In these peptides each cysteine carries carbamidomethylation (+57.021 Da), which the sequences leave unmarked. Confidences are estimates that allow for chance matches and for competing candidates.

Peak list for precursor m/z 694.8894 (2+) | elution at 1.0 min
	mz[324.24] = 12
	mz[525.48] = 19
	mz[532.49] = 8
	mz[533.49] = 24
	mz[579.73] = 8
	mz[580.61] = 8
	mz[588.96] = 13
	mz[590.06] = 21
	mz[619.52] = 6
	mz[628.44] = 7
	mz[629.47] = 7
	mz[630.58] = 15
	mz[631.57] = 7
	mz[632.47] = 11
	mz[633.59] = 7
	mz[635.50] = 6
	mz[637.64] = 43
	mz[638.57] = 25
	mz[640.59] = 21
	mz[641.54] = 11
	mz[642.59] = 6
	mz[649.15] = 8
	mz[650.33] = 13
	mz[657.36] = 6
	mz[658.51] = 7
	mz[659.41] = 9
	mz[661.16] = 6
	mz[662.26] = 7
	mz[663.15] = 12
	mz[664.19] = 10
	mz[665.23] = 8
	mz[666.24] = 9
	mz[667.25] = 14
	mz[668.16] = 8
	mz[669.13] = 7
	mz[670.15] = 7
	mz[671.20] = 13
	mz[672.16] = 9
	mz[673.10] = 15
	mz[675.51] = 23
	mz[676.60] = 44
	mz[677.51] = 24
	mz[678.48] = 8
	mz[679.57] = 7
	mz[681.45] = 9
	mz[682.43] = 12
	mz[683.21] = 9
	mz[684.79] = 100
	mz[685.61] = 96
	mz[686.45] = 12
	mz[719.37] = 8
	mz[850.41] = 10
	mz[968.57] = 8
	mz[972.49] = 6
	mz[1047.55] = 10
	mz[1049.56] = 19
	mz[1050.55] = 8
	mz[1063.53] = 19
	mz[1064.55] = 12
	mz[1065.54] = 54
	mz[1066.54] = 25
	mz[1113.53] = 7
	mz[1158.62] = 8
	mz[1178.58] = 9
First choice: no reliable match
Observed mass: 1387.764 Da

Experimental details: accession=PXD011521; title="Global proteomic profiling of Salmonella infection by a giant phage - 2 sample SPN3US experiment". The peptides come from proteins digested with trypsin. The data come from LTQ Orbitrap Velos. Fragments were measured at unit resolution, so match them within 0.5 m/z.